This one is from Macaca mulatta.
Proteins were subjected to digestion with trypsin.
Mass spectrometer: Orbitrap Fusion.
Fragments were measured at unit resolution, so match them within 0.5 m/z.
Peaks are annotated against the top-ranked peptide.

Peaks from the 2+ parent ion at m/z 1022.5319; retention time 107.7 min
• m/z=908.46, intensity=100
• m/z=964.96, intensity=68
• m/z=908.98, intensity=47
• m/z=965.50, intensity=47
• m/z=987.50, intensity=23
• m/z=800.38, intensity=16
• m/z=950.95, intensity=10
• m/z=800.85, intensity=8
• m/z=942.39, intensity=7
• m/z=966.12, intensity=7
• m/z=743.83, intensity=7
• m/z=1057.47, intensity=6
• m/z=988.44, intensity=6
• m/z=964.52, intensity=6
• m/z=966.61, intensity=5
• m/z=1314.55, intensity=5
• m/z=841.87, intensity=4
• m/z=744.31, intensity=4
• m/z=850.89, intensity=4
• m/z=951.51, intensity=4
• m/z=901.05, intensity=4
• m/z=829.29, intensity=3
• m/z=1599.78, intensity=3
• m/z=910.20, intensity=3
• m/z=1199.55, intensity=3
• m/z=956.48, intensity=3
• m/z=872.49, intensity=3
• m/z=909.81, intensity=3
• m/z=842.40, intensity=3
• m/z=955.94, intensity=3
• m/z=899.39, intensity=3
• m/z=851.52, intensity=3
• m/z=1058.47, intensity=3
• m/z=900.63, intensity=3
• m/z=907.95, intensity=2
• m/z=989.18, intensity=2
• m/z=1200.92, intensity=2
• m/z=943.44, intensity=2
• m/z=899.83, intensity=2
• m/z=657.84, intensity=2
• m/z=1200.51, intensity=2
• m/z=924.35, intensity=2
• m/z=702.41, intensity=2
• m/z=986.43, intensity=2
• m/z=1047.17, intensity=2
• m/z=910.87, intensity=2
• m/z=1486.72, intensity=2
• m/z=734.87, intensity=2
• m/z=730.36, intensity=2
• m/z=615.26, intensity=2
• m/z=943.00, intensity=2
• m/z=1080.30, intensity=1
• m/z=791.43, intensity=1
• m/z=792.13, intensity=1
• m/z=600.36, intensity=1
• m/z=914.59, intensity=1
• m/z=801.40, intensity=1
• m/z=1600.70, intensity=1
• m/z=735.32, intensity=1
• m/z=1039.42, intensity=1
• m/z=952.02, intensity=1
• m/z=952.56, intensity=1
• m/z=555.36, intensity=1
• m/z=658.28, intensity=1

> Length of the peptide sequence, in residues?
The peptide has 16 residues.

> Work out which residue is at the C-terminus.
Proline, symbol P.

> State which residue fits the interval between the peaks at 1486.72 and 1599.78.
The two peaks differ by 113.06; this matches leucine or isoleucine (L/I), residue mass 113.08.

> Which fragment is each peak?
730.36 (y7) | 1057.47 (y10) | 872.49 (b5) | 987.50 (b6) | 1199.55 (b8) | 1314.55 (b9) | 1486.72 (b11) | 743.83 (b11(2+)) | 1599.78 (b12) | 800.38 (b12(2+)) | 850.89 (b13(2+)) | 908.46 (b14(2+)) | 964.96 (b15(2+)) | 942.39 (y9-H2O) | 988.44 (b6+i) | 1058.47 (y10+i) | 1200.51 (b8+i) | 1600.70 (b12+i)

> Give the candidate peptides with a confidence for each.
(tmtpro)-LHFGIDPDDTAITDLP
Confidence: confident